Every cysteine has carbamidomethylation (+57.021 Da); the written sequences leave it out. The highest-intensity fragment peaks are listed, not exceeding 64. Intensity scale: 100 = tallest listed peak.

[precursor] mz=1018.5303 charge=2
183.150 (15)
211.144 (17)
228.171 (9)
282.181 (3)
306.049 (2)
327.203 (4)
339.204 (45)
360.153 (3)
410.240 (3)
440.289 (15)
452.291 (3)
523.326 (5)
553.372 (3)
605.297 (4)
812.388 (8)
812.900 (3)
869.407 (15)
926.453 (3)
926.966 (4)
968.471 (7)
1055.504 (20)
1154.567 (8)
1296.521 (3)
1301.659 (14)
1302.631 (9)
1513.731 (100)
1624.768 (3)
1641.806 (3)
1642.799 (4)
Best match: LAPLQPDFVSVTYGAGGSTR - 0.99
Formula: C91H142N24O29; Theoretical neutral mass: 2035.0375 Da; Explained intensity: 85%; Source protein: Methylenetetrahydrofolate reductase (metF, Q57C59)
Interpreted peaks:
183.150 PL-CO internal
211.144 PL internal
282.181 b3+
339.204 PLQ internal
360.153 PDF internal
410.240 APLQ internal
523.326 b5+
605.297 y7+
812.388 y16-H2O++
812.900 y16-NH3++
869.407 y9+
926.453 y18++
968.471 y10+
1055.504 y11+
1154.567 y12+
1301.659 y13+
1513.731 y15+
1624.768 y16-NH3+
1641.806 y16+
1642.799 y16+ M+1

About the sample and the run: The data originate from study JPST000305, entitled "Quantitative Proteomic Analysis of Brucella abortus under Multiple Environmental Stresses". This one is from Brucella abortus. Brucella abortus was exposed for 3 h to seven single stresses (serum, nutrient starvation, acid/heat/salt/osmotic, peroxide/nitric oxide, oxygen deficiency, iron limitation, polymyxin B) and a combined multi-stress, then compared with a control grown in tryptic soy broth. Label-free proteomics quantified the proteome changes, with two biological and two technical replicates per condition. Experimental condition: strain: 104-M; material: cells. Protein cleavage by trypsin. For these measurements the instrument was Q Exactive.